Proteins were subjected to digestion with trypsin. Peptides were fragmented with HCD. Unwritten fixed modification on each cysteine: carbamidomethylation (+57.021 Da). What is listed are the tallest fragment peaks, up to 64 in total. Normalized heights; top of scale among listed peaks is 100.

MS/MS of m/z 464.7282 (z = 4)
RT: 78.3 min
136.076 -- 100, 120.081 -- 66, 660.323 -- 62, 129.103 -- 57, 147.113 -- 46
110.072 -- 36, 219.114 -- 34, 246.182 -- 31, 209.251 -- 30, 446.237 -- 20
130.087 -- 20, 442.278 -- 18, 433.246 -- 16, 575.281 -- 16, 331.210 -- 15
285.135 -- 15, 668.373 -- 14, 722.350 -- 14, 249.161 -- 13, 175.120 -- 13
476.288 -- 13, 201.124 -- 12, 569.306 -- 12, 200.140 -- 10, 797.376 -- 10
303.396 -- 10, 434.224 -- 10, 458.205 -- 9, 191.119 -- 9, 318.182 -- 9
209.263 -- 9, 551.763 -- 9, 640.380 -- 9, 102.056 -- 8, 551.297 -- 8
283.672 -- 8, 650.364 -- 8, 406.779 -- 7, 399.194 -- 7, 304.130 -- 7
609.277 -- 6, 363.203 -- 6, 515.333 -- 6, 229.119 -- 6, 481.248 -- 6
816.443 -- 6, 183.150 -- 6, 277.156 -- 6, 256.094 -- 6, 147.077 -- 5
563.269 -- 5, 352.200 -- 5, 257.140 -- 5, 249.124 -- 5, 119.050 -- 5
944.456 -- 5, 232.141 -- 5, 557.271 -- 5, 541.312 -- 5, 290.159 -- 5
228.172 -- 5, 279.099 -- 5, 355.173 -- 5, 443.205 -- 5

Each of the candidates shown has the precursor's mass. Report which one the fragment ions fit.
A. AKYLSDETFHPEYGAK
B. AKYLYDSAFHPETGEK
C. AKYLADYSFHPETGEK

Candidate B.

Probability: 99%
Marked peaks:
* 102.056 = E immonium
* 110.072 = H immonium
* 120.081 = F immonium
* 129.103 = y1-H2O
* 130.087 = y1-NH3
* 136.076 = Y immonium
* 147.113 = y1
* 191.119 = internal AF-CO
* 200.140 = b2
* 219.114 = internal AF
* 249.161 = internal YL-CO
* 257.140 = internal FH-CO
* 277.156 = internal YL
* 279.099 = internal YD
* 285.135 = internal FH
* 363.203 = b3
* 399.194 = y7++
* 434.224 = y4
* 443.205 = internal SAFH
* 476.288 = b4
* 551.763 = y10++
* 563.269 = y5
* 609.277 = y11++
* 660.323 = y6
* 797.376 = y7
* 944.456 = y8